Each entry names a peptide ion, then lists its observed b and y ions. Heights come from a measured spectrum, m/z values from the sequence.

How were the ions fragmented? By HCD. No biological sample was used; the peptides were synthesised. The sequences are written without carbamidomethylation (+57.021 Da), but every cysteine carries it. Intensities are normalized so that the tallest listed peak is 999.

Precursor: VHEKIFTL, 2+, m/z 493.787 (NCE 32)
132.1019 : 310 = y1
233.1496 : 480 = y2
237.1346 : 749 = b2
366.1772 : 200 = b3
377.7159 : 30 = b6++
380.2180 : 60 = y3
428.2398 : 80 = b7++
444.2529 : 999 = y7++
493.3021 : 160 = y4
607.3562 : 230 = b5
621.3970 : 80 = y5
750.4396 : 300 = y6
754.4246 : 140 = b6
855.4723 : 90 = b7
887.4985 : 70 = y7

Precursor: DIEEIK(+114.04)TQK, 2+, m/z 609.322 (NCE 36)
147.1128 : 220 = y1
229.1183 : 879 = b2
275.1714 : 130 = y2
358.1609 : 290 = b3
366.2242 : 30 = y5++
376.2191 : 929 = y3
487.2035 : 200 = b4
618.3569 : 999 = y4
731.4410 : 589 = y5
860.4836 : 619 = y6
989.5262 : 979 = y7

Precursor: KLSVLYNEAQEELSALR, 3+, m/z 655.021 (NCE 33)
175.1190 : 470 = y1
223.6397 : 20 = y4++
242.1863 : 80 = b2
280.1818 : 30 = y5++
288.2030 : 390 = y2
329.2183 : 50 = b3
352.7207 : 20 = b6++
359.2401 : 340 = y3
409.7422 : 40 = b7++
428.2867 : 160 = b4
446.2722 : 999 = y4
473.2536 : 30 = y8++
474.2635 : 200 = b8++
509.7820 : 50 = b9++
541.3708 : 410 = b5
559.3562 : 809 = y5
573.8113 : 20 = b10++
638.3326 : 70 = b11++
688.3988 : 829 = y6
702.8539 : 20 = b12++
704.4341 : 310 = b6
817.4414 : 999 = y7
838.4305 : 60 = b15++
917.9809 : 120 = y16++
945.5000 : 509 = y8
947.5197 : 410 = b8
1016.5371 : 180 = y9
1018.5568 : 200 = b9
1145.5797 : 30 = y10
1146.6154 : 70 = b10

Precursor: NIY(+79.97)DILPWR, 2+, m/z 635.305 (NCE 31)
175.1190 : 200 = y1
228.1343 : 200 = b2
361.1983 : 30 = y2
458.2510 : 999 = y3
471.1639 : 50 = b3
571.3351 : 360 = y4
578.2836 : 100 = y8++
586.1909 : 190 = b4
684.4191 : 220 = y5
699.2750 : 40 = b5
799.4461 : 330 = y6
812.3590 : 30 = b6
1042.4757 : 979 = y7